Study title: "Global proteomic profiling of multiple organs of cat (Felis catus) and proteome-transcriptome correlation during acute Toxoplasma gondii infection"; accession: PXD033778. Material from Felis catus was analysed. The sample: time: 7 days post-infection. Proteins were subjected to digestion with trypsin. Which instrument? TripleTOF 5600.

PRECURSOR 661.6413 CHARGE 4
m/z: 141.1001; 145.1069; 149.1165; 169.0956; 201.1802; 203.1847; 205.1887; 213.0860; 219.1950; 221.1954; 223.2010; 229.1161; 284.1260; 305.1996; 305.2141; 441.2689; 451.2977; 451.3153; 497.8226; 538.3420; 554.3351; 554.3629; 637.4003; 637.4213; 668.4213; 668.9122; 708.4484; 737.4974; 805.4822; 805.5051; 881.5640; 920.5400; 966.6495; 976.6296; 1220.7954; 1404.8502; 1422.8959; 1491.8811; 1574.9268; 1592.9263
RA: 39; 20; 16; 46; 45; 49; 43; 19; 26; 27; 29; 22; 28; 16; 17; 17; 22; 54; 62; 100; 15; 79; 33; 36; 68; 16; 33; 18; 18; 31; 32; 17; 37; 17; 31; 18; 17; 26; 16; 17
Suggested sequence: [+304.2054]-K[+304.2054]GSLLIDSSTIDPAVSK[+304.2054], 0.99
Error: -9.9 ppm | Bond coverage: 13 of 16 | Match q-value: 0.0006 | From protein: 3-hydroxyisobutyrate dehydrogenase (HIBADH, A0ABI7XB76) | Position in protein: 125-141 | Organism: Felis catus | Neutral mass: 2642.536 Da | Residues whose order the peaks leave open: G2-S3, S9-I11
Explained peaks: {"int(PA-28)": 141.1001, "int(PA)": 169.0956, "int(DP)": 213.0860, "int(ID)": 229.1161, "y1": 451.3153, "b4(2+)": 497.8226, "y2": 538.3420, "b5(2+)": 554.3629, "y3": 637.4213, "b7(2+)": 668.4213, "y4": 708.4484, "b1": 737.4974, "y5": 805.5051, "b3": 881.5640, "y6": 920.5400, "b4-18": 976.6296, "b6": 1220.7954, "b8-18": 1404.8502, "b8": 1422.8959, "b9-18": 1491.8811, "b10-18": 1592.9263}